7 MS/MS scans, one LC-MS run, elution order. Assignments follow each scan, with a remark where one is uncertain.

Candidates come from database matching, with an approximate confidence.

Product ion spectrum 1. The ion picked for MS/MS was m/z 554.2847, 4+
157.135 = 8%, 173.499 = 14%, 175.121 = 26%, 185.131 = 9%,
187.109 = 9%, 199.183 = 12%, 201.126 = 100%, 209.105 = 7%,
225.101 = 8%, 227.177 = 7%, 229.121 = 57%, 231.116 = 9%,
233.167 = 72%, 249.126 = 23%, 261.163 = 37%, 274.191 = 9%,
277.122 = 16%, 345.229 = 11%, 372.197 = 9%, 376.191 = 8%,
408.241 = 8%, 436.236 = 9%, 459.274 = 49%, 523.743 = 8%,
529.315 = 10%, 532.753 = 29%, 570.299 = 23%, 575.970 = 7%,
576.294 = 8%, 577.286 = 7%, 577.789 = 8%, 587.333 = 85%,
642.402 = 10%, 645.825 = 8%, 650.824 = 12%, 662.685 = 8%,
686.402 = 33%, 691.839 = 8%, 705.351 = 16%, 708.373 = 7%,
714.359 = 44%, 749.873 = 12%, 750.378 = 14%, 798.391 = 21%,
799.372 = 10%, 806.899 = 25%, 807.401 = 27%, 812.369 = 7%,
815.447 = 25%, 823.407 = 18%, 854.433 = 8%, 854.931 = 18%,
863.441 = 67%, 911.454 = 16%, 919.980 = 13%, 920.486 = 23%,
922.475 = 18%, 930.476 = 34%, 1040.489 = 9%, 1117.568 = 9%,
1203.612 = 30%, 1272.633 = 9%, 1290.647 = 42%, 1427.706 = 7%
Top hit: VEFLLNAHSSK[+58.0055]DEVQNAVR
P(correct): 75%
Lower-ranked matches: other (prob. 25%)
Peak labels:
157.135 = 8% ?, 173.499 = 14% ?, 175.121 = 26% y1, 185.131 = 9% ?,
187.109 = 9% ?, 199.183 = 12% int(LL-CO), 201.126 = 100% a2, 209.105 = 7% int(AH),
225.101 = 8% int(HS), 227.177 = 7% int(LL), 229.121 = 57% b2, 231.116 = 9% ?,
233.167 = 72% int(FL-CO), 249.126 = 23% int(EF-CO), 261.163 = 37% int(FL), 274.191 = 9% y2,
277.122 = 16% int(EF), 345.229 = 11% y3, 372.197 = 9% ?, 376.191 = 8% b3,
408.241 = 8% ?, 436.236 = 9% int(LNAH), 459.274 = 49% y4, 523.743 = 8% ?,
529.315 = 10% ?, 532.753 = 29% ?, 570.299 = 23% ?, 575.970 = 7% ?,
576.294 = 8% ?, 577.286 = 7% ?, 577.789 = 8% ?, 587.333 = 85% y5,
642.402 = 10% ?, 645.825 = 8% y11 2+, 650.824 = 12% ?, 662.685 = 8% y17 3+,
686.402 = 33% y6, 691.839 = 8% b12-NH3 2+, 705.351 = 16% y12-H2O 2+, 708.373 = 7% ?,
714.359 = 44% y12 2+, 749.873 = 12% y13 2+, 750.378 = 14% y13 2+ M+1, 798.391 = 21% y14-NH3 2+,
799.372 = 10% ?, 806.899 = 25% y14 2+, 807.401 = 27% y14 2+ M+1, 812.369 = 7% ?,
815.447 = 25% y7, 823.407 = 18% ?, 854.433 = 8% y15-H2O 2+, 854.931 = 18% y15-NH3 2+,
863.441 = 67% y15 2+, 911.454 = 16% ?, 919.980 = 13% y16 2+, 920.486 = 23% y16 2+ M+1,
922.475 = 18% ?, 930.476 = 34% y8, 1040.489 = 9% ?, 1117.568 = 9% ?,
1203.612 = 30% y10, 1272.633 = 9% y11-H2O, 1290.647 = 42% y11, 1427.706 = 7% y12

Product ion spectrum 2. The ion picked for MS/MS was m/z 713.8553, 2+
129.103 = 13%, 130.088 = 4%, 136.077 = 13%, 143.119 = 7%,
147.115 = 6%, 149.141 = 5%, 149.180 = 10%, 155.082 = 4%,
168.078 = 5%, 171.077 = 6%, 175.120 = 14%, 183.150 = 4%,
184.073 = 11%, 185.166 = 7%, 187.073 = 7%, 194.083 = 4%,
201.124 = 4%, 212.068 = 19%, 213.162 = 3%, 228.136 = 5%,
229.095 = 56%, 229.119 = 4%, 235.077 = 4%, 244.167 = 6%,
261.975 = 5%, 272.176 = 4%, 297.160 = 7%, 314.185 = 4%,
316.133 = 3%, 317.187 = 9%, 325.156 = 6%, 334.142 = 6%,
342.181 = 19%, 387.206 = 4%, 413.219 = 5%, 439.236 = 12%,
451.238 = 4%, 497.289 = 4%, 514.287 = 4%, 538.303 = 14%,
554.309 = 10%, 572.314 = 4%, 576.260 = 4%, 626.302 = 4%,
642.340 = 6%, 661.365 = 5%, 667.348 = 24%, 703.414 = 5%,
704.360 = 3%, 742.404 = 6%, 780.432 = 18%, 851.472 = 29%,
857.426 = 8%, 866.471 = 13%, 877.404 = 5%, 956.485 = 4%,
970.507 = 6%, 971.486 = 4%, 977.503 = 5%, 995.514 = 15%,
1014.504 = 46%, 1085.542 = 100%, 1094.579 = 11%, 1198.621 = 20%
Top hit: NNIAM[+31.9898]ALEVTYR
P(correct): 90%
Peak labels:
129.103 = 13% ?, 130.088 = 4% ?, 136.077 = 13% imm Y, 143.119 = 7% ?,
147.115 = 6% ?, 149.141 = 5% ?, 149.180 = 10% ?, 155.082 = 4% ?,
168.078 = 5% ?, 171.077 = 6% ?, 175.120 = 14% y1, 183.150 = 4% ?,
184.073 = 11% ?, 185.166 = 7% ?, 187.073 = 7% ?, 194.083 = 4% ?,
201.124 = 4% int(VT), 212.068 = 19% b2-NH3, 213.162 = 3% ?, 228.136 = 5% int(NI),
229.095 = 56% b2, 229.119 = 4% int(EV), 235.077 = 4% int(AM[+31.9898]), 244.167 = 6% ?,
261.975 = 5% ?, 272.176 = 4% ?, 297.160 = 7% ?, 314.185 = 4% a3,
316.133 = 3% ?, 317.187 = 9% ?, 325.156 = 6% b3-NH3, 334.142 = 6% ?,
342.181 = 19% b3, 387.206 = 4% ?, 413.219 = 5% b4, 439.236 = 12% y3,
451.238 = 4% ?, 497.289 = 4% ?, 514.287 = 4% ?, 538.303 = 14% y4,
554.309 = 10% ?, 572.314 = 4% ?, 576.260 = 4% ?, 626.302 = 4% ?,
642.340 = 6% ?, 661.365 = 5% ?, 667.348 = 24% y5, 703.414 = 5% ?,
704.360 = 3% ?, 742.404 = 6% ?, 780.432 = 18% y6, 851.472 = 29% y7,
857.426 = 8% ?, 866.471 = 13% ?, 877.404 = 5% ?, 956.485 = 4% ?,
970.507 = 6% ?, 971.486 = 4% ?, 977.503 = 5% ?, 995.514 = 15% ?,
1014.504 = 46% y8, 1085.542 = 100% y9, 1094.579 = 11% ?, 1198.621 = 20% y10

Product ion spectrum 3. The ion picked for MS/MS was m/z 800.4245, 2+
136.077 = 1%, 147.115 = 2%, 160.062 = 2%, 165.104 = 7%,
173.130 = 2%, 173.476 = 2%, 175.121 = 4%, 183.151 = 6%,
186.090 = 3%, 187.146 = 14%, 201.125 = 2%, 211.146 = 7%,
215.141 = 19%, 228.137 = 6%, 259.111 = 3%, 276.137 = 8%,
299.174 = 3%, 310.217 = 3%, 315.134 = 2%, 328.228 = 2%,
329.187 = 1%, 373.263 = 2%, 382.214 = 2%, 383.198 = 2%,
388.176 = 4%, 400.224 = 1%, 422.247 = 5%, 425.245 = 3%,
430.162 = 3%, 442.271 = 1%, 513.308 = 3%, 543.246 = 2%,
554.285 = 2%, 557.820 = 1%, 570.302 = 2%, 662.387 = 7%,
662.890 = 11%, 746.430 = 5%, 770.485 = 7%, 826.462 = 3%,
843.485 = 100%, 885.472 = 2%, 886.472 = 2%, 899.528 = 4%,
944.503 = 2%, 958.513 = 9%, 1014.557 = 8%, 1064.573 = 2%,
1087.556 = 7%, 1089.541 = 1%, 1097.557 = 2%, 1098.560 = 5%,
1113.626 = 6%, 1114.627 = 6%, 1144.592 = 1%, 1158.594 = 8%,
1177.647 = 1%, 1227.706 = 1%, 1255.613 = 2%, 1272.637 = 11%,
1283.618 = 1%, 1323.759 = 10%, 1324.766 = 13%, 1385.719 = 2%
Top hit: TLINAEDPPM[+31.9898]IVVR
P(correct): 85%
Lower-ranked matches: other (prob. 15%)
Peak labels:
136.077 = 1% ?, 147.115 = 2% ?, 160.062 = 2% ?, 165.104 = 7% ?,
173.130 = 2% ?, 173.476 = 2% ?, 175.121 = 4% y1, 183.151 = 6% ?,
186.090 = 3% int(NA), 187.146 = 14% a2, 201.125 = 2% ?, 211.146 = 7% ?,
215.141 = 19% b2, 228.137 = 6% int(IN), 259.111 = 3% ?, 276.137 = 8% ?,
299.174 = 3% int(INA), 310.217 = 3% b3-H2O, 315.134 = 2% int(NAE), 328.228 = 2% b3,
329.187 = 1% ?, 373.263 = 2% y3, 382.214 = 2% ?, 383.198 = 2% ?,
388.176 = 4% ?, 400.224 = 1% ?, 422.247 = 5% y7 2+, 425.245 = 3% b4-NH3,
430.162 = 3% int(NAED), 442.271 = 1% b4, 513.308 = 3% b5, 543.246 = 2% ?,
554.285 = 2% ?, 557.820 = 1% ?, 570.302 = 2% int(PPM[+31.9898]IV), 662.387 = 7% ?,
662.890 = 11% ?, 746.430 = 5% y6, 770.485 = 7% ?, 826.462 = 3% y7-NH3,
843.485 = 100% y7, 885.472 = 2% ?, 886.472 = 2% ?, 899.528 = 4% ?,
944.503 = 2% ?, 958.513 = 9% y8, 1014.557 = 8% ?, 1064.573 = 2% ?,
1087.556 = 7% y9, 1089.541 = 1% ?, 1097.557 = 2% ?, 1098.560 = 5% ?,
1113.626 = 6% ?, 1114.627 = 6% ?, 1144.592 = 1% ?, 1158.594 = 8% y10,
1177.647 = 1% ?, 1227.706 = 1% ?, 1255.613 = 2% y11-NH3, 1272.637 = 11% y11,
1283.618 = 1% ?, 1323.759 = 10% ?, 1324.766 = 13% ?, 1385.719 = 2% y12

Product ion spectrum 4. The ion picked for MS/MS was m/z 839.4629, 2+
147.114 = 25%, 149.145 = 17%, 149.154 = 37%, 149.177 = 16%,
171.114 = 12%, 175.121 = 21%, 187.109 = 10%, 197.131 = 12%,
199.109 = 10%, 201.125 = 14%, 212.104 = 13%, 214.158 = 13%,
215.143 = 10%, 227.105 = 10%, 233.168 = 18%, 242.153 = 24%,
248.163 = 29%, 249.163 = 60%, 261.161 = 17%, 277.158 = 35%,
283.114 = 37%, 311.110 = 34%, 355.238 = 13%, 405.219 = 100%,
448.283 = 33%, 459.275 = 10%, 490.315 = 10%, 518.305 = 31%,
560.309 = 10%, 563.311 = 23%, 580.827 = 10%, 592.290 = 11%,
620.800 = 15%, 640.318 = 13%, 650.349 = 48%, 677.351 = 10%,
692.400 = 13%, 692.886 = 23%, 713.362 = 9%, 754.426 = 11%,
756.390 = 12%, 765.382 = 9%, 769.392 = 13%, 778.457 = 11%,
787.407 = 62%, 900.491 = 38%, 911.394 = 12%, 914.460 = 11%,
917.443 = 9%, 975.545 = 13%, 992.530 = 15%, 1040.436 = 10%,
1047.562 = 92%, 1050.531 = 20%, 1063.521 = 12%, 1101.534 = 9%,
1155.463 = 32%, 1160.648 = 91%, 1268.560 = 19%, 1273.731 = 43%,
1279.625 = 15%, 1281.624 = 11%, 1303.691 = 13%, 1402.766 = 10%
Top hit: YLQIIFLHSN[+0.9840]SITK
P(correct): 99%
Peak labels:
147.114 = 25% y1, 149.145 = 17% ?, 149.154 = 37% ?, 149.177 = 16% ?,
171.114 = 12% ?, 175.121 = 21% ?, 187.109 = 10% ?, 197.131 = 12% int(IT-H2O),
199.109 = 10% ?, 201.125 = 14% int(SI), 212.104 = 13% ?, 214.158 = 13% int(LQ-CO),
215.143 = 10% int(IT), 227.105 = 10% ?, 233.168 = 18% int(IF-CO), 242.153 = 24% int(LQ),
248.163 = 29% y2, 249.163 = 60% a2, 261.161 = 17% int(IF), 277.158 = 35% b2,
283.114 = 37% ?, 311.110 = 34% ?, 355.238 = 13% int(LQI), 405.219 = 100% b3,
448.283 = 33% y4, 459.275 = 10% ?, 490.315 = 10% ?, 518.305 = 31% b4,
560.309 = 10% ?, 563.311 = 23% y5, 580.827 = 10% y10 2+, 592.290 = 11% ?,
620.800 = 15% ?, 640.318 = 13% ?, 650.349 = 48% y6, 677.351 = 10% ?,
692.400 = 13% y12-H2O 2+, 692.886 = 23% y12-NH3 2+, 713.362 = 9% ?, 754.426 = 11% ?,
756.390 = 12% ?, 765.382 = 9% ?, 769.392 = 13% y7-H2O, 778.457 = 11% b6,
787.407 = 62% y7, 900.491 = 38% y8, 911.394 = 12% ?, 914.460 = 11% ?,
917.443 = 9% ?, 975.545 = 13% ?, 992.530 = 15% ?, 1040.436 = 10% ?,
1047.562 = 92% y9, 1050.531 = 20% ?, 1063.521 = 12% ?, 1101.534 = 9% ?,
1155.463 = 32% ?, 1160.648 = 91% y10, 1268.560 = 19% ?, 1273.731 = 43% y11,
1279.625 = 15% ?, 1281.624 = 11% ?, 1303.691 = 13% ?, 1402.766 = 10% ?

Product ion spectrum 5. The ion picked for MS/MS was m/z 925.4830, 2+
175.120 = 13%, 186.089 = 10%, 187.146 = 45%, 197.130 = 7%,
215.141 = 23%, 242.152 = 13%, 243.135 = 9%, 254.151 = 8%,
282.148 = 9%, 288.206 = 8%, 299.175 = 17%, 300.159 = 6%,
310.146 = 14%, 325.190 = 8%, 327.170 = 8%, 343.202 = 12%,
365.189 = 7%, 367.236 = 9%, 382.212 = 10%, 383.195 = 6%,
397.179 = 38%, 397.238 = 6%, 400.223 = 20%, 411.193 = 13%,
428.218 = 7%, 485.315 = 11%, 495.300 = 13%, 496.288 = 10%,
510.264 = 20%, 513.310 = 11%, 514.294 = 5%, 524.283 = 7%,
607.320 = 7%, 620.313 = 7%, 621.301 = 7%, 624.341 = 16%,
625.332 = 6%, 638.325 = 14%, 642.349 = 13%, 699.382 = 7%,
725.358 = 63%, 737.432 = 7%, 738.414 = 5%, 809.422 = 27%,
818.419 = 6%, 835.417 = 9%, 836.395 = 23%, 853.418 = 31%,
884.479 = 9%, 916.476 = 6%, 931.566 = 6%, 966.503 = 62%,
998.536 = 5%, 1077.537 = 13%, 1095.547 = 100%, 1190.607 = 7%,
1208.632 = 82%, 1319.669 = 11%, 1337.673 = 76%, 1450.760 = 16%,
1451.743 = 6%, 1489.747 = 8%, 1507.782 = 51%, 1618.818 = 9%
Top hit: TLQGLEIELQSQLSM[+31.9898]K
P(correct): 60%
Lower-ranked matches: TIQGLEIELQSQLSM[+31.9898]K (prob. 30%)
The sequence fits with Ile and with Leu.
Peak labels under the best match:
175.120 = 13% ?, 186.089 = 10% int(QG), 187.146 = 45% a2, 197.130 = 7% b2-H2O,
215.141 = 23% b2, 242.152 = 13% int(LQ), 243.135 = 9% int(LE), 254.151 = 8% ?,
282.148 = 9% int(GLE-H2O), 288.206 = 8% ?, 299.175 = 17% int(LQG), 300.159 = 6% int(GLE),
310.146 = 14% y2, 325.190 = 8% b3-H2O, 327.170 = 8% ?, 343.202 = 12% b3,
365.189 = 7% ?, 367.236 = 9% ?, 382.212 = 10% b4-H2O, 383.195 = 6% b4-NH3,
397.179 = 38% y3, 397.238 = 6% ?, 400.223 = 20% b4, 411.193 = 13% ?,
428.218 = 7% int(QGLE), 485.315 = 11% a5, 495.300 = 13% b5-H2O, 496.288 = 10% ?,
510.264 = 20% y4, 513.310 = 11% b5, 514.294 = 5% ?, 524.283 = 7% ?,
607.320 = 7% ?, 620.313 = 7% y5-H2O, 621.301 = 7% y5-NH3, 624.341 = 16% b6-H2O,
625.332 = 6% b6-NH3, 638.325 = 14% y5, 642.349 = 13% b6, 699.382 = 7% ?,
725.358 = 63% y6, 737.432 = 7% b7-H2O, 738.414 = 5% b7-NH3, 809.422 = 27% y14-H2O 2+,
818.419 = 6% y14 2+, 835.417 = 9% ?, 836.395 = 23% y7-NH3, 853.418 = 31% y7,
884.479 = 9% b8, 916.476 = 6% ?, 931.566 = 6% ?, 966.503 = 62% y8,
998.536 = 5% ?, 1077.537 = 13% y9-H2O, 1095.547 = 100% y9, 1190.607 = 7% ?,
1208.632 = 82% y10, 1319.669 = 11% y11-H2O, 1337.673 = 76% y11, 1450.760 = 16% y12,
1451.743 = 6% ?, 1489.747 = 8% ?, 1507.782 = 51% y13, 1618.818 = 9% y14-NH3

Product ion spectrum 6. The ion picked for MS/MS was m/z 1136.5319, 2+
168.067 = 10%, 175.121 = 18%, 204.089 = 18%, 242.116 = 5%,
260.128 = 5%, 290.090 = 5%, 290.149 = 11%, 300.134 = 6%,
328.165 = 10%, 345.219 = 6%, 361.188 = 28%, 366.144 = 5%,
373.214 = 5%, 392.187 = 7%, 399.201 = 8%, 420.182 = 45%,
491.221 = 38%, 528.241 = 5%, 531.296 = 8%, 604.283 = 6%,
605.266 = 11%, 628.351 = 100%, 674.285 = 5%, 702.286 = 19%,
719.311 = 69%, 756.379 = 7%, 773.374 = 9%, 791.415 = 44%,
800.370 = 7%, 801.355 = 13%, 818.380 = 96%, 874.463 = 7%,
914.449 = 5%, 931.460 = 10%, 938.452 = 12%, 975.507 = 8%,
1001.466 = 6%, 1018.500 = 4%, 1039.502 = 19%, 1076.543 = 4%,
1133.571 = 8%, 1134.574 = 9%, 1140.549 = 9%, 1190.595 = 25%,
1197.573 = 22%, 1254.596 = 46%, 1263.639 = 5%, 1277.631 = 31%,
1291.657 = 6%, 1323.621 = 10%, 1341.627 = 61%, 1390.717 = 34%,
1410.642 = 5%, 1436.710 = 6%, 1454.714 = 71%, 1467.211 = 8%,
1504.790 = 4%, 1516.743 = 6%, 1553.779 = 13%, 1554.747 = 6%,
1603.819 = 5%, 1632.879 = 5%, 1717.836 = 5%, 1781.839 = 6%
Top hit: [+27.9949]-DLYANNVLSGGTTM[+15.9949]YPGIADR
P(correct): 75%
Lower-ranked matches: other (prob. 25%)
Peak labels:
168.067 = 10% ?, 175.121 = 18% y1, 204.089 = 18% ?, 242.116 = 5% int(GTT-H2O),
260.128 = 5% int(GTT), 290.090 = 5% ?, 290.149 = 11% y2, 300.134 = 6% int(ANN),
328.165 = 10% int(NNV), 345.219 = 6% ?, 361.188 = 28% y3, 366.144 = 5% ?,
373.214 = 5% ?, 392.187 = 7% a3, 399.201 = 8% int(ANNV), 420.182 = 45% b3,
491.221 = 38% b4, 528.241 = 5% ?, 531.296 = 8% y5, 604.283 = 6% ?,
605.266 = 11% b5, 628.351 = 100% y6, 674.285 = 5% ?, 702.286 = 19% b6-NH3,
719.311 = 69% b6, 756.379 = 7% ?, 773.374 = 9% ?, 791.415 = 44% y7,
800.370 = 7% b7-H2O, 801.355 = 13% b7-NH3, 818.380 = 96% b7, 874.463 = 7% ?,
914.449 = 5% ?, 931.460 = 10% b8, 938.452 = 12% y8, 975.507 = 8% y9-CH4SO,
1001.466 = 6% b9-NH3, 1018.500 = 4% b9, 1039.502 = 19% y9, 1076.543 = 4% ?,
1133.571 = 8% y11-CH4SO, 1134.574 = 9% y11-CH4SO M+1, 1140.549 = 9% y10, 1190.595 = 25% y12-CH4SO,
1197.573 = 22% y11, 1254.596 = 46% y12, 1263.639 = 5% ?, 1277.631 = 31% y13-CH4SO,
1291.657 = 6% ?, 1323.621 = 10% y13-H2O, 1341.627 = 61% y13, 1390.717 = 34% y14-CH4SO,
1410.642 = 5% ?, 1436.710 = 6% y14-H2O, 1454.714 = 71% y14, 1467.211 = 8% ?,
1504.790 = 4% ?, 1516.743 = 6% ?, 1553.779 = 13% y15, 1554.747 = 6% ?,
1603.819 = 5% y16-CH4SO, 1632.879 = 5% ?, 1717.836 = 5% ?, 1781.839 = 6% ?

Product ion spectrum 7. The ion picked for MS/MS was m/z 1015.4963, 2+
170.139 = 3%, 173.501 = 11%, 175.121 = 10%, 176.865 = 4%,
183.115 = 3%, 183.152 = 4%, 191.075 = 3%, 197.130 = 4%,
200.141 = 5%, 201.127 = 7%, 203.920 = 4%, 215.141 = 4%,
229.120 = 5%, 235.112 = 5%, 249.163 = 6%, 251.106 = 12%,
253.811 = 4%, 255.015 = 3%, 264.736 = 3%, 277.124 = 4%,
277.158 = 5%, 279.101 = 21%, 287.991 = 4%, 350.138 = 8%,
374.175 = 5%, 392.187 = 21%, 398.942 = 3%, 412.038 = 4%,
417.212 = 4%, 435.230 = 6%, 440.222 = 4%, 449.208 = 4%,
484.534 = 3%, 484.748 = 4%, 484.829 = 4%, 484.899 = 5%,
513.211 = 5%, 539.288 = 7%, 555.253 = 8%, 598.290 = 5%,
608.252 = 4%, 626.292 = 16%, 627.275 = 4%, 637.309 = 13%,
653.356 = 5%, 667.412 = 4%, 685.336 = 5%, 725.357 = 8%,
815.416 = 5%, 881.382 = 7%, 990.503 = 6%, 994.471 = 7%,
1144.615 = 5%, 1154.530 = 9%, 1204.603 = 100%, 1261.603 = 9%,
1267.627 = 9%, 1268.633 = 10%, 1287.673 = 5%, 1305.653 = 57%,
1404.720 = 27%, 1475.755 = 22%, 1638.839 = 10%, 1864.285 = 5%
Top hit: DYIYAVTPLLEDALM[+31.9898]DR
P(correct): 85%
Lower-ranked matches: other (prob. 15%)
Peak labels:
170.139 = 3% ?, 173.501 = 11% ?, 175.121 = 10% y1, 176.865 = 4% ?,
183.115 = 3% int(VT-H2O), 183.152 = 4% ?, 191.075 = 3% ?, 197.130 = 4% ?,
200.141 = 5% ?, 201.127 = 7% int(VT), 203.920 = 4% ?, 215.141 = 4% ?,
229.120 = 5% ?, 235.112 = 5% int(YA), 249.163 = 6% int(YI-CO), 251.106 = 12% a2,
253.811 = 4% ?, 255.015 = 3% ?, 264.736 = 3% ?, 277.124 = 4% int(LM[+31.9898]),
277.158 = 5% int(YI), 279.101 = 21% b2, 287.991 = 4% ?, 350.138 = 8% ?,
374.175 = 5% b3-H2O, 392.187 = 21% b3, 398.942 = 3% ?, 412.038 = 4% ?,
417.212 = 4% ?, 435.230 = 6% int(YAVT), 440.222 = 4% int(YIY), 449.208 = 4% ?,
484.534 = 3% ?, 484.748 = 4% ?, 484.829 = 4% ?, 484.899 = 5% ?,
513.211 = 5% ?, 539.288 = 7% ?, 555.253 = 8% b4, 598.290 = 5% ?,
608.252 = 4% ?, 626.292 = 16% b5, 627.275 = 4% ?, 637.309 = 13% y5,
653.356 = 5% ?, 667.412 = 4% ?, 685.336 = 5% ?, 725.357 = 8% b6,
815.416 = 5% ?, 881.382 = 7% y7, 990.503 = 6% ?, 994.471 = 7% y8,
1144.615 = 5% ?, 1154.530 = 9% ?, 1204.603 = 100% y10, 1261.603 = 9% ?,
1267.627 = 9% ?, 1268.633 = 10% ?, 1287.673 = 5% ?, 1305.653 = 57% y11,
1404.720 = 27% y12, 1475.755 = 22% y13, 1638.839 = 10% y14, 1864.285 = 5% ?

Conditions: The sample originates from Sus scrofa. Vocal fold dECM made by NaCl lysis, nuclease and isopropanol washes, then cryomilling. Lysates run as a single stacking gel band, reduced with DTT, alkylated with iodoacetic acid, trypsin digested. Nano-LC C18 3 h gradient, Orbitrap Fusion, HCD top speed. Experimental condition: material: small intestinal submucosa; treatment: decellularized (commercial). Proteolytic enzyme: trypsin. Data acquired on Orbitrap Fusion.